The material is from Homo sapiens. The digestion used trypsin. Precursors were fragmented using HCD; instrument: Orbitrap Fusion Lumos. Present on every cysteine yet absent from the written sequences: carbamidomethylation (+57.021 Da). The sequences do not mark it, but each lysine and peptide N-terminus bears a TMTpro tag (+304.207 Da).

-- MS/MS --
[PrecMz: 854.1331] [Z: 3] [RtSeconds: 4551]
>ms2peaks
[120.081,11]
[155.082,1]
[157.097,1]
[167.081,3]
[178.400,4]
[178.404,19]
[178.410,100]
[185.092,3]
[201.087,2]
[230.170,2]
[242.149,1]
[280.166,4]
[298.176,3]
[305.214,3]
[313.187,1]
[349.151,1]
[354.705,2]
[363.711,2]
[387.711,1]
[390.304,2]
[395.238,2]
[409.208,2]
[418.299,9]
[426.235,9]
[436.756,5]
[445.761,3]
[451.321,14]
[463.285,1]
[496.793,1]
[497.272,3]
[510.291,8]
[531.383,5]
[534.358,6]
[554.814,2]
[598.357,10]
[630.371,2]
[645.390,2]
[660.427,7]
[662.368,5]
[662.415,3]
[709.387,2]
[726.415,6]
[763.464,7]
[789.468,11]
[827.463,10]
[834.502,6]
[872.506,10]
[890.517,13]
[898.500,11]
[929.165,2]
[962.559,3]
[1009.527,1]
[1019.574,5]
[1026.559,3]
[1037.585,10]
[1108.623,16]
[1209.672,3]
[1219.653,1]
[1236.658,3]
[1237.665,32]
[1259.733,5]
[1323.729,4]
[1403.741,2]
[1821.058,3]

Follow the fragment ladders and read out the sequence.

The precursor ion (m/z 854.1331, charge 3+) has a neutral mass of 2559.377 Da.

y series, C-terminal residue first, counted from water plus a proton (19.018):
y1 451.321: +432.303 = K(+304.21)
y2 598.357: +147.036 = M(+15.99)
y3 726.415: +128.058 = Q
y4 827.463: +101.048 = T
y5 898.500: +71.037 = A
y6 1026.559: +128.059 = Q
y? 1323.729: +297.170 = an unread stretch
Subtracting the last y ion from MH+: 1236.66 = an unread stretch

The b series goes from the N-terminus, and its starting value is a proton (1.007):
b1 418.299: +417.292 = L/I with the terminal +304.21
b2 531.383: +113.084 = L/I
b3 660.427: +129.044 = E
b4 789.468: +129.041 = E
b5 890.517: +101.049 = T
b6 1037.585: +147.068 = F
b7 1108.623: +71.038 = A
b8 1237.665: +129.042 = E

The steps fix LLEETFAE<gap 297.170>QATQM(+15.99)K, where a mass stands for residues that they leave open. Leu and Ile weigh the same, so both are written L.

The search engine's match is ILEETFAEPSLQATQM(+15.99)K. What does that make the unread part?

The gap of 297.170 is PSL, calculated 297.169.
Whole peptide: calculated 2559.375 Da, measured 2559.377.

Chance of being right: 99%
Identified fragments: F immonium = 120.081, int(PS-CO) = 157.097, int(PS-H2O) = 167.081, int(PS) = 185.092, int(AE) = 201.087, int(LQ) = 242.149, int(PSL-H2O) = 280.166, int(PSL) = 298.176, intact tag = 305.214, int(LQA) = 313.187, y3^2+ = 363.711, a1 = 390.304, b1 = 418.299, int(PSLQ) = 426.235, y1 = 451.321, int(PSLQA) = 497.272, b2 = 531.383, y2-CH4SO = 534.358, y2 = 598.357, y9-CH4SO^2+ = 630.371, b3 = 660.427, y9^2+ = 662.368, y3-CH4SO = 662.415, y3-NH3 = 709.387, y3 = 726.415, y4-CH4SO = 763.464, b4 = 789.468, y4 = 827.463, y5-CH4SO = 834.502, b5-H2O = 872.506, b5 = 890.517, y5 = 898.500, y6-CH4SO = 962.559, y6-NH3 = 1009.527, b6-H2O = 1019.574, y6 = 1026.559, b6 = 1037.585, b7 = 1108.623, a8 = 1209.672, b8-H2O = 1219.653, b8 = 1237.665, y9-CH4SO = 1259.733, y9 = 1323.729, b10-H2O = 1403.741